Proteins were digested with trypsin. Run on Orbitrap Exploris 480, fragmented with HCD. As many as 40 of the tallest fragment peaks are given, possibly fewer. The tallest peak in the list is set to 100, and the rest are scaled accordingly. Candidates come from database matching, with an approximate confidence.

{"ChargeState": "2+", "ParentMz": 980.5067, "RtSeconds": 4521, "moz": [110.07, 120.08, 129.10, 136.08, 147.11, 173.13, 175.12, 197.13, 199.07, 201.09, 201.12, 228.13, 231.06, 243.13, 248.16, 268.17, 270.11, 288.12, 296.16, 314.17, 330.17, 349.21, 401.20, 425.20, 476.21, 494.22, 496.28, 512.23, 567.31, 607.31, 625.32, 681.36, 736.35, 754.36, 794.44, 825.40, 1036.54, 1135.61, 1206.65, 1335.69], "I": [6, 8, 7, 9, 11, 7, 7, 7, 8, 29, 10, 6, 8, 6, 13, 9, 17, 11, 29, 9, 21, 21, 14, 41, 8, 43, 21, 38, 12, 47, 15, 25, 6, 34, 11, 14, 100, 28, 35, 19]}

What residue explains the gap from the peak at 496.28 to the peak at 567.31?
With a residue mass of 71.04, alanine (A) matches the gap of 71.03.

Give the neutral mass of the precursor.
Computed: 1958.999 Da. Method: (m/z − 1.00728) × 2.

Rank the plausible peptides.
  [Gln->pyro-Glu]-QLAESLEAVGGQINAFTTK, almost certain

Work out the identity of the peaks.
y1 at 147.11 | y2 at 248.16 | y3 at 349.21 | y4 at 496.28 | y5 at 567.31 | y6 at 681.36 | y7 at 794.44 | y10 at 1036.54 | y11 at 1135.61 | y12 at 1206.65 | y13 at 1335.69 | b3 at 296.16 | b4 at 425.20 | b5 at 512.23 | b6 at 625.32 | b7 at 754.36 | b8 at 825.40 | y1-H2O at 129.10 | b5-H2O at 494.22 | b6-H2O at 607.31 | b7-H2O at 736.35 | a2 at 197.13 | a3 at 268.17 | internal-SL-CO at 173.13 | internal-AE at 201.09 | internal-SL at 201.12 | internal-IN at 228.13 | internal-LE at 243.13 | internal-AES-H2O at 270.11 | internal-AES at 288.12 | internal-LAE at 314.17 | internal-ESL at 330.17 | internal-LAES at 401.20 | F immonium at 120.08

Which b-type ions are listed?
b3, b4, b5, b6, b7 and b8.